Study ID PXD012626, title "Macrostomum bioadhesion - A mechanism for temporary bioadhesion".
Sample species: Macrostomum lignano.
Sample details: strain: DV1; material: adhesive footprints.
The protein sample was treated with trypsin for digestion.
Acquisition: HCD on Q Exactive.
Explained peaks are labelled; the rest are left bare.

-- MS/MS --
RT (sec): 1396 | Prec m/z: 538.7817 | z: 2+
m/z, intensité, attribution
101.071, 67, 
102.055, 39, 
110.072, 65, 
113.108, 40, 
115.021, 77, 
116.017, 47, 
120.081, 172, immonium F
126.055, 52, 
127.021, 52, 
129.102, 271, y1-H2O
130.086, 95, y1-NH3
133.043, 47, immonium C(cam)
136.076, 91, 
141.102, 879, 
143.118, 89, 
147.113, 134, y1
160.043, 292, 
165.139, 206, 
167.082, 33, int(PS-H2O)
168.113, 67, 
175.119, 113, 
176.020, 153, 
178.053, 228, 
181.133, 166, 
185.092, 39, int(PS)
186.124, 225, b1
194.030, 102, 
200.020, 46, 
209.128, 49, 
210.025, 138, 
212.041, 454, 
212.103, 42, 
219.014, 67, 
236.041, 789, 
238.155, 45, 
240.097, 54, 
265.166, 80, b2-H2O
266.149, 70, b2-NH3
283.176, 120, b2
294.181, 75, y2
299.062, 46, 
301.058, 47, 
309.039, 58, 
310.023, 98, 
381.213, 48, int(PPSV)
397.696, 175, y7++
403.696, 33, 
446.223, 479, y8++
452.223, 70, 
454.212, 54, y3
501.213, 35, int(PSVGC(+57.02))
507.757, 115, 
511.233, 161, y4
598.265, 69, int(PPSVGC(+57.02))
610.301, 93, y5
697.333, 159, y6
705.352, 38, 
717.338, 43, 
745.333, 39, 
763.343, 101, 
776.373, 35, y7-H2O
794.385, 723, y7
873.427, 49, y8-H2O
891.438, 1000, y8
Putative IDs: {"(+57.02)-KPPSVGC(+57.02)FK": "80%", "K(+57.02)PPSVGC(+57.02)FK": "10%"}
Positional isomers that this scan does not fully resolve.
Neutral mass: 1075.549 Da